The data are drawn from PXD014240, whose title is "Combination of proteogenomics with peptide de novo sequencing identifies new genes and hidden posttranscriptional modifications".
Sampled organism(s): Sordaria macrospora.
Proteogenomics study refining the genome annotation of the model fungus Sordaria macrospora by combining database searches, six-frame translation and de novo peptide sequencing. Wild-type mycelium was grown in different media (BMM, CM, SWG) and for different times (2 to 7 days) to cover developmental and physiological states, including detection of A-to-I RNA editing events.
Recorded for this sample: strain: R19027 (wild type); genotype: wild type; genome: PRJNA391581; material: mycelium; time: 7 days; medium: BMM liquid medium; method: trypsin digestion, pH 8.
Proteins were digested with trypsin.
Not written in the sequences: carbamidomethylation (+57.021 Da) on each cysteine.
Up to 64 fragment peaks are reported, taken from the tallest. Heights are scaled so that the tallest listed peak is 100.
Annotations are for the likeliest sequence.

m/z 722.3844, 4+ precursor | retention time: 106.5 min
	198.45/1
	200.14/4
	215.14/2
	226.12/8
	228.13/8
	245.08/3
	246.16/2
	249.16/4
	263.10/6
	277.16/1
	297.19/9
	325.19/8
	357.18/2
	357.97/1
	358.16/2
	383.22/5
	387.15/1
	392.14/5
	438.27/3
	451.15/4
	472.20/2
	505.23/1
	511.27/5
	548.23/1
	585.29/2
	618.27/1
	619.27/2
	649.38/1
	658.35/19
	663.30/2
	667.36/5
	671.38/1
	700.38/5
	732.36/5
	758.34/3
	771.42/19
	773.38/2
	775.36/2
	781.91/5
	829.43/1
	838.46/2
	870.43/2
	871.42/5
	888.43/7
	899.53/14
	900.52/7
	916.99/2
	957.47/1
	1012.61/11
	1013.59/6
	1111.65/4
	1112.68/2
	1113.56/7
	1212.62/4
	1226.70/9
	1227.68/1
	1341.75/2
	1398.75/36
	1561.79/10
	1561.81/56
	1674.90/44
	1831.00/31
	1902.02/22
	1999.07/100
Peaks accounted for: y2 246.16 | y3 383.22 | y4 511.27 | y5 658.35 | y6 771.42 | y7 899.53 | y8 1012.61 | y10 1226.70 | y11 1341.75 | y11 2+ 671.38 | y12 1398.75 | y13 1561.81 | y14 1674.90 | y16 1831.00 | y17 1902.02 | y18 1999.07 | b5 548.23 | b7 775.36 | b8 888.43 | b11 1113.56 | b12 1212.62 | y14-NH3 2+ 829.43 | b7-NH3 758.34 | b8-H2O 870.43 | b8-NH3 871.42 | int LN-CO 200.14 | int PAG 226.12 | int LN 228.13 | int DE 245.08 | int LY-CO 249.16 | int FD 263.10 | int LY 277.16 | int NLP 325.19 | int ELN 357.18 | int DEL 358.16 | int GDDV 387.15 | int FDE 392.14 | int LNLP 438.27 | int YGDD 451.15 | int DELN 472.20 | int FDEL 505.23
Proposed sequence: GVFDELNLPAGVLYGDDVLKLFQHAR (0.99)
Chemical formula: C133H204N34O38
Calculated mass: 2885.5076 Da
Mass error: +0.3 ppm
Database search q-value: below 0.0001
Taxon: Sordaria macrospora
Residues the ladder does not order: G1-E5, L6-N7, D17-V18, A25-R26